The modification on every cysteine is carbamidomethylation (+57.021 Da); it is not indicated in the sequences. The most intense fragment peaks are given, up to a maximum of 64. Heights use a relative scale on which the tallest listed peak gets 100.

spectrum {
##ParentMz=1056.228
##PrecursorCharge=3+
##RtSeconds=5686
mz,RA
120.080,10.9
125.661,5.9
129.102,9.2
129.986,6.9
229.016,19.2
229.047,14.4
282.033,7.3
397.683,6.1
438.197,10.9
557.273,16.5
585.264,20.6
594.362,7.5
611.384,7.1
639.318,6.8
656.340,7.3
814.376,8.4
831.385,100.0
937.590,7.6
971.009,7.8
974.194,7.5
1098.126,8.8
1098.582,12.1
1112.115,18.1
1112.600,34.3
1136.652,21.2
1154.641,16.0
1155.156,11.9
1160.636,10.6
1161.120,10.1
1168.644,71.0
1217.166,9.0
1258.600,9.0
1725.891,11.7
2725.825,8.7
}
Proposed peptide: KLIQQPQNASM[Oxidation]FVNRPALGILPPENFVE, 60%
Neutral mass: 3165.662 Da
Peak assignments:
120.080: F immonium
438.197: int(PPEN)
585.264: int(PPENF)
594.362: b(5)-17
611.384: b(5)
831.385: y(7)
1168.644: b(21)^2+
1217.166: b(22)^2+

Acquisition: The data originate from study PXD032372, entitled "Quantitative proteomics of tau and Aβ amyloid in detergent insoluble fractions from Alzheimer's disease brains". The sample was taken from Homo sapiens. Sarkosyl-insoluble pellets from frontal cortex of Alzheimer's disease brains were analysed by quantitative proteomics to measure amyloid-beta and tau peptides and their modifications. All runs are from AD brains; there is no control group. Sample details: material: frontal cortex; clinical group: Alzheimer's disease. The proteins were cleaved with Lys-N. Instrument used: Orbitrap Eclipse. Fragmentation used: HCD.